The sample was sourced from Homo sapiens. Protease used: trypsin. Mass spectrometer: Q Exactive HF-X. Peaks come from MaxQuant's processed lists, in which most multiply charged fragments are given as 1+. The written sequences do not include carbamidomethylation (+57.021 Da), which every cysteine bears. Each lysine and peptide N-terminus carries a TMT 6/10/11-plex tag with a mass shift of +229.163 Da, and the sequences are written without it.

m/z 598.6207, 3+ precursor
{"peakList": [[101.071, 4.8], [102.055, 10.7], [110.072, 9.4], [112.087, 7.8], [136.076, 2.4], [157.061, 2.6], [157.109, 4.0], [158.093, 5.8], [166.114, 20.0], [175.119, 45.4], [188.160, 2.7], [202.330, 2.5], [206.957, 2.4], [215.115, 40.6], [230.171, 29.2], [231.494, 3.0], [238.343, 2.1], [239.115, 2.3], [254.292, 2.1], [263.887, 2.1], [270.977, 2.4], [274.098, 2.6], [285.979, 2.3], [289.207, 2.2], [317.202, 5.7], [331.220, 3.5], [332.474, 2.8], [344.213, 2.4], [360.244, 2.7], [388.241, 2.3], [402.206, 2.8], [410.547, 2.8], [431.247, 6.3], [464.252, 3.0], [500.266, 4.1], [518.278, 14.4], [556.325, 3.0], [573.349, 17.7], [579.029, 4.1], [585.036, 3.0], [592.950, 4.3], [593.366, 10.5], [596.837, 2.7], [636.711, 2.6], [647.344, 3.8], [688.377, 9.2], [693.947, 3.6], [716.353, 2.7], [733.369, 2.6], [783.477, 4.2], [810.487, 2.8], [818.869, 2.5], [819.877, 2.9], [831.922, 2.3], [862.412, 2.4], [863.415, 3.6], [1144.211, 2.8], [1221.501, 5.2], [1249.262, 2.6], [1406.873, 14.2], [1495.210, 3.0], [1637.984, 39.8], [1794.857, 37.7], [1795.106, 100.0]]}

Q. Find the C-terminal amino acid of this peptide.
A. Residue: arginine (R).

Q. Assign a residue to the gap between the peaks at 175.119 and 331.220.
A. The residue matching the gap of 156.101 is arginine (R), residue mass 156.101.

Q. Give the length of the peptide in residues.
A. 13 amino acid residues.

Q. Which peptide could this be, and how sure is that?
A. NSSQSEEDDIERR - confident, 99%

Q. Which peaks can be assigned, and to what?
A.
ion	m/z
y1	175.119
y2	331.220
y2++	166.114
y4	573.349
y5	688.377
y6++	402.206
b1	344.213
b2	431.247
b3	518.278
b5	733.369
b6	862.412
b9	1221.501
y1-H2O	157.109
y1-NH3	158.093
y4-NH3	556.325
b3-H2O	500.266
precursor-NH3+++	592.950
imm(Q)	101.071
imm(E)	102.055
imm(R-NH3)	112.087
whole tag	230.171

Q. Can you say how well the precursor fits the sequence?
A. Error +0.7 ppm vs. calculated m/z 598.6203.